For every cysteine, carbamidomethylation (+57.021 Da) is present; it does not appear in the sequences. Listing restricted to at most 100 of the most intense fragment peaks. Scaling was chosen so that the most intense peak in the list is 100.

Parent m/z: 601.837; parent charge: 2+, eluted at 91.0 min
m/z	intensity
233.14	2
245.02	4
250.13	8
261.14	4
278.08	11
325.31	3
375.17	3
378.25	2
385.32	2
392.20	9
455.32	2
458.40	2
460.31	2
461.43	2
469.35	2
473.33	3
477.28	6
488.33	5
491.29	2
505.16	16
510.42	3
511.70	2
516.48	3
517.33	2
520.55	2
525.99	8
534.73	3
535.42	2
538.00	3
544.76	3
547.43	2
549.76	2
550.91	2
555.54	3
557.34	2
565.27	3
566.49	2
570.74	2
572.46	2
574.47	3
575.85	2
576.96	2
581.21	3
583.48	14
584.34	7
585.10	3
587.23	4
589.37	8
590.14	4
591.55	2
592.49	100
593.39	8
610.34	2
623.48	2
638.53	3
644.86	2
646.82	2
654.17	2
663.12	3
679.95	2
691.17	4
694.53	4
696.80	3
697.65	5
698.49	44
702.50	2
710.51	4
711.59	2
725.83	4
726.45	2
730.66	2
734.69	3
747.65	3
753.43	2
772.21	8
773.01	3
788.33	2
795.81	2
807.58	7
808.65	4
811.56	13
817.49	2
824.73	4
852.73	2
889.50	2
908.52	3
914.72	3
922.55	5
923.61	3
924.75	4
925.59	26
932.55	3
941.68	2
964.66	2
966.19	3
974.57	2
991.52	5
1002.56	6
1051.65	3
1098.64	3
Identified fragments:
ion	m/z
y(3)+	325.31
y(6)+	698.49
y(7)+	811.56
y(8)+	925.59
b(2)+	278.08
b(3)+	392.20
b(4)+	505.16
b(8)+	991.52
y(5)-H2O+	583.48
y(8)-NH3+	908.52
b(2)-NH3+	261.14
b(3)-NH3+	375.17
b(8)-NH3+	974.57
a(2)+	250.13
a(4)+	477.28
precursor-H2O++	592.49
Proposed peptides:
- NYNIPLYLGK(+8) (very high)
PTMs: a heavy SILAC label on K10
Formula: C51[13C]6H87N11[15N]2O15
Share of listed intensity explained: 50%
Bonds covered: 5 of 9
Source protein: Aspartokinase (lysC, A0A0H3K8H6)
Position in protein: 221-230
Precursor neutral mass: 1201.659 Da

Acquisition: The sample analysed here came from Staphylococcus aureus subsp. aureus str. Newman. Digestion: trypsin. Fragmentation = CID. The fragment scans are low resolution (about ±0.5 m/z).